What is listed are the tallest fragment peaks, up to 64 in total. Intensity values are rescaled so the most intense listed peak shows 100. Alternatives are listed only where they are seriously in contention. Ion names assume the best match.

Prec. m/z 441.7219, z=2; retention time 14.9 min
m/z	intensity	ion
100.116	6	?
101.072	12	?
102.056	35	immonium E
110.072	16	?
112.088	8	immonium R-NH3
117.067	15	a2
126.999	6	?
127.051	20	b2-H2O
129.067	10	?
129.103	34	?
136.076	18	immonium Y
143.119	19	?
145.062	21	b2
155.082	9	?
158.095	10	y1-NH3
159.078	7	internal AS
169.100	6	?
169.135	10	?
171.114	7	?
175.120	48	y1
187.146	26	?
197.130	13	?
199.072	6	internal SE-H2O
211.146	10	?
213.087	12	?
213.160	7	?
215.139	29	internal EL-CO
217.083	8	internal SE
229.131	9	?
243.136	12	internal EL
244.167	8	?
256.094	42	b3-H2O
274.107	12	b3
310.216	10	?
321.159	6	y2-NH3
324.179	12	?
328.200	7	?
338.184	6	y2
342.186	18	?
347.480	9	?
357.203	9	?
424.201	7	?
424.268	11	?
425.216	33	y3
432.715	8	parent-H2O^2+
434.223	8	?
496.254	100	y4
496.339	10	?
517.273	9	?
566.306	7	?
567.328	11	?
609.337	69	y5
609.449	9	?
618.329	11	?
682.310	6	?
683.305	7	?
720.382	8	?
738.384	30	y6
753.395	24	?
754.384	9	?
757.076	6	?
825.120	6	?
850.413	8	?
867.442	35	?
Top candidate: GSELASYR
Probability: 99%
Calculated mass: 881.4243 Da | Share of listed intensity explained: 53% | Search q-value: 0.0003 | Neutral mass: 881.429 Da | Order not fixed by the main ion series: G1-S2

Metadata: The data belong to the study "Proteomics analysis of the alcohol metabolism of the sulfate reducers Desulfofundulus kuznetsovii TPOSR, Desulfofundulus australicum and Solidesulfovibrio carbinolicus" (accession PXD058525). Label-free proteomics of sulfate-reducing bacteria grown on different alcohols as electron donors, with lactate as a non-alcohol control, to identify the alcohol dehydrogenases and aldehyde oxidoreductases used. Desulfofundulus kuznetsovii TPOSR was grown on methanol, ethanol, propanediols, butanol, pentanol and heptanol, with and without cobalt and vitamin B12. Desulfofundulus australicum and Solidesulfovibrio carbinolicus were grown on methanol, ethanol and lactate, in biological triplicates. Conditions of this sample: material: cells; genotype: wild type; treatment: electron donor: methanol; dose: 20 mM; medium: sulfate basal medium with cobalt and vitamin B12; time: mid-exponential phase. Digestion: trypsin. Acquired on Orbitrap Exploris 480 with HCD.